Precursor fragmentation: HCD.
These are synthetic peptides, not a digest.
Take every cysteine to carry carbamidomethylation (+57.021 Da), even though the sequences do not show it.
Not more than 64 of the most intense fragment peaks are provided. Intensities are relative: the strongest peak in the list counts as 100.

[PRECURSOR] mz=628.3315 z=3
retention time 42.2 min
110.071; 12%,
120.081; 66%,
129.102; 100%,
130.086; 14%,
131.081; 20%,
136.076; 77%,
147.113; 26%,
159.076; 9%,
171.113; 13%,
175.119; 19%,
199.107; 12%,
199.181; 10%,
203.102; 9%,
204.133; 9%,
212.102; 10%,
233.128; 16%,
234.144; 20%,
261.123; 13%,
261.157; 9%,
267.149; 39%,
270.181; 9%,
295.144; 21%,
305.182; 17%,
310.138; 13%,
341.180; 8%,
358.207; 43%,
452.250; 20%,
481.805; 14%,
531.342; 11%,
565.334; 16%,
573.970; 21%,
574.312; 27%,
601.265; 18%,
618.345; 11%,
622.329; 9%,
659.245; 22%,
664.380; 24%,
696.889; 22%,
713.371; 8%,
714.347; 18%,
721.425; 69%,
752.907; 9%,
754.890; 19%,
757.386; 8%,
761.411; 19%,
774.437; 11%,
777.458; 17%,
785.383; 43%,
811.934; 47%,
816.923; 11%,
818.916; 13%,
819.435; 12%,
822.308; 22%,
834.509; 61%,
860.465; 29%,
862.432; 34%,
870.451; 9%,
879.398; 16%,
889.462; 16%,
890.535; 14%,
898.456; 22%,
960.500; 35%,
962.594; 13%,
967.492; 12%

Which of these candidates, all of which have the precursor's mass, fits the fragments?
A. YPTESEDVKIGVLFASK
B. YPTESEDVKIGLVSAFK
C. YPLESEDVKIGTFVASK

A fits best.

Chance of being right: 0.99
Annotated peaks: 120.081 -> immonium F, 129.102 -> y1-H2O, 130.086 -> y1-NH3, 131.081 -> AS-CO internal, 136.076 -> immonium Y, 147.113 -> y1, 159.076 -> AS internal, 171.113 -> IG internal, 199.107 -> PT internal, 233.128 -> a2, 234.144 -> y2, 261.123 -> b2, 261.157 -> LF internal, 270.181 -> IGV internal, 305.182 -> y3, 452.250 -> y4, 481.805 -> y9++, 531.342 -> y10++, 565.334 -> y5, 622.329 -> parent-H2O+++, 696.889 -> y13++, 721.425 -> y7, 761.411 -> y14++, 811.934 -> y15++, 822.308 -> b7, 834.509 -> y8, 860.465 -> y16++, 962.594 -> y9